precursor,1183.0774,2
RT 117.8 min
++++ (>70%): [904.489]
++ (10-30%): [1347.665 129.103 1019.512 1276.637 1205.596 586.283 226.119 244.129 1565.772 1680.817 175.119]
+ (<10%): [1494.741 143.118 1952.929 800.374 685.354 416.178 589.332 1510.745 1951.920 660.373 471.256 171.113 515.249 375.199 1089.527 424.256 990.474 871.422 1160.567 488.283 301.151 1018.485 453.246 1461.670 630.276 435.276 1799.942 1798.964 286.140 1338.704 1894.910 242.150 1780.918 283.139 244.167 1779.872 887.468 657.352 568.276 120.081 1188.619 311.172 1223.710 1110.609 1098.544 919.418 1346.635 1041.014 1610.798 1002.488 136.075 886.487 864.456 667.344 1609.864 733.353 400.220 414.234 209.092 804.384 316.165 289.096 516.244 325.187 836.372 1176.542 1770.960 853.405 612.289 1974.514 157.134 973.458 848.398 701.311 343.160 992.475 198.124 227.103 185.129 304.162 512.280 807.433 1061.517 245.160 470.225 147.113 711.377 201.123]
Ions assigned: y1 +R at 175.119; y2 +E at 304.162; y3 +A at 375.199; y4 +L at 488.283; y5 +T at 589.332; y6 +A at 660.373; y7 +F at 807.433; y8 +P at 904.489; y9 +D at 1019.512; y10 +W at 1205.596; y11 +A at 1276.637; y12 +A at 1347.665; y13 +F at 1494.741; y14 +A at 1565.772; y15 +D at 1680.817; y16 +V at 1779.872; y17 +D at 1894.910; y18 +G at 1951.920; b2 +AV at 171.113; b3 +D at 286.140; b4 +K at 414.234; b5 +G at 471.256; b6 +D at 586.283; b7 +V at 685.354; b8 +D at 800.374; b9 +A at 871.422; b10 +F at 1018.485; b11 +A at 1089.527; b12 +A at 1160.567; b13 +W at 1346.635; b14 +D at 1461.670; b16²⁺ +PF at 853.405; y8-H2O at 886.487; y8-NH3 at 887.468; y9-NH3 at 1002.488; b5-H2O at 453.246; b6-H2O at 568.276; b7-H2O at 667.344; a2 at 143.118; int LA-CO at 157.134; int LA at 185.129; int DK at 244.129; int DKG at 301.151; int PFA at 316.165; int VDKG at 400.220; int DKGD at 416.178; immonium F at 120.081; y18 M+1 at 1952.929
Match: AVDKGDVDAFAAWDPFATLAER (0.99)
Mods: none | Formula: C107H157N27O34 | Theoretical neutral mass: 2364.1386 Da | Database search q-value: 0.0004 | Residues the ladder does not order: A1-V2

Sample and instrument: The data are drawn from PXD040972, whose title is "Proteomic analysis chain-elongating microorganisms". The sample: organism: Clostridium kluyveri-dominated enrichment culture; material: cell pellet; medium: mineral medium. Digestion of the proteins employed trypsin. MS2 spectra: HCD, acquired on Q Exactive.